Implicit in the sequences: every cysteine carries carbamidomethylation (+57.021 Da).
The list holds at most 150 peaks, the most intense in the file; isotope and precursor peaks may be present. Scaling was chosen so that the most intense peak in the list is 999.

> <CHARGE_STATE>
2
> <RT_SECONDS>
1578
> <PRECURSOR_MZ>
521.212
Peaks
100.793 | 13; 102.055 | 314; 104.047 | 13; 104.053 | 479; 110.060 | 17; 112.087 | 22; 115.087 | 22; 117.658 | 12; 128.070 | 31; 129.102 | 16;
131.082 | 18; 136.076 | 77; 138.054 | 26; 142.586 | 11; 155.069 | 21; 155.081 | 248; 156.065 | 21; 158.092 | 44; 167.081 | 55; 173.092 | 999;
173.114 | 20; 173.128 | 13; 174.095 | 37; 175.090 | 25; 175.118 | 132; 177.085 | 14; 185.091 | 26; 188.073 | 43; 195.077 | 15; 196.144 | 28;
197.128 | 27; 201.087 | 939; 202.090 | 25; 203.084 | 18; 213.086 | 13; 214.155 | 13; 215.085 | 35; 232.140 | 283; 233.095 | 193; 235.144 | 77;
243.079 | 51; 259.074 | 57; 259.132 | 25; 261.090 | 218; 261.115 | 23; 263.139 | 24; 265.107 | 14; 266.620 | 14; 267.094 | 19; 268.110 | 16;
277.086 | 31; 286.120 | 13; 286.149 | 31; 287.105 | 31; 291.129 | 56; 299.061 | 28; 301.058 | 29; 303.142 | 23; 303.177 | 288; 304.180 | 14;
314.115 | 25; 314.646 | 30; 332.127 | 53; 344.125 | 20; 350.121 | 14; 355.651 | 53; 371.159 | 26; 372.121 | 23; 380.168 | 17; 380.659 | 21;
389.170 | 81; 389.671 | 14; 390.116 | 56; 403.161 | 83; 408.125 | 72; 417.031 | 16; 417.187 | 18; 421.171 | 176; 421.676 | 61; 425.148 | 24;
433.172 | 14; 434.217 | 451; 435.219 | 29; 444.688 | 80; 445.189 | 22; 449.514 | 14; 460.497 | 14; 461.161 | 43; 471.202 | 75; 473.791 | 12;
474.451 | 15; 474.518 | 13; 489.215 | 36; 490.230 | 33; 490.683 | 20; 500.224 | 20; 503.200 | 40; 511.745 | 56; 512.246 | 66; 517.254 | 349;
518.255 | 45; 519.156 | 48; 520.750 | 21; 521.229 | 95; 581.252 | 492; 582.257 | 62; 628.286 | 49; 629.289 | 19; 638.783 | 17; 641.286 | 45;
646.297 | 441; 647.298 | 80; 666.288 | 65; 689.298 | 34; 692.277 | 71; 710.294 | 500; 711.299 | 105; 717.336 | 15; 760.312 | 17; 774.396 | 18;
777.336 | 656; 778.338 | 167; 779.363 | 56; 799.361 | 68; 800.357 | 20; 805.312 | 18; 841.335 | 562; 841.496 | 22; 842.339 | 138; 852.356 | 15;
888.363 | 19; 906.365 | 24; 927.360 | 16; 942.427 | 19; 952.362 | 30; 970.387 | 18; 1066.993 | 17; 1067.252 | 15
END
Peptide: AEMEM(+15.99)MAGR, secure
Modified residues: oxidation on M5; Elemental formula: C39H68N12O15S3; Measured neutral mass: 1040.409 Da
Ions assigned:
  102.06 imm E
  104.05 imm M
  112.09 imm R-17
  158.09 y1-17
  173.09 a2
  174.10 a2 isotope
  175.09 MA-28 internal
  175.12 y1
  201.09 b2
  202.09 b2 isotope
  203.08 MA internal
  232.14 y2
  233.10 EM-28 internal
  243.08 EM-18 internal
  259.07 EM(+15.99)-18 internal
  259.13 y5-64^2+
  261.09 EM internal
  277.09 EM(+15.99) internal
  286.15 y3-17
  291.13 y5^2+
  303.18 y3
  304.18 y3 isotope
  314.12 b3-18
  332.13 b3
  350.12 M(+15.99)MA internal
  355.65 y6^2+
  389.17 y7-64^2+
  389.67 y7-64^2+ isotope
  390.12 MEM(+15.99)-18 internal
  408.13 MEM(+15.99) internal
  417.19 y4-17
  421.17 y7^2+
  421.68 y7^2+ isotope
  434.22 y4
  435.22 y4 isotope
  489.22 precursor-64^2+
  517.25 y5-64
  518.26 y5-64 isotope
  581.25 y5
  582.26 y5 isotope
  646.30 y6-64
  647.30 y6-64 isotope
  692.28 y6-18
  710.29 y6
  711.30 y6 isotope
  777.34 y7-64
  778.34 y7-64 isotope
  841.34 y7
  842.34 y7 isotope
  952.36 y8-18

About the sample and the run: Species of origin: Marchantia polymorpha. The sample: run type: fraction series; material: thallus with rhizoids; pooled conditions: Tak-1, Tak-2, Mpfer-1, Mpmri-1; extract: strong cation exchange fractionation; fraction: SCX fraction 5. The proteins were cleaved with trypsin. The peptide ions were fragmented by HCD; the mass spectrometer was Q Exactive Plus.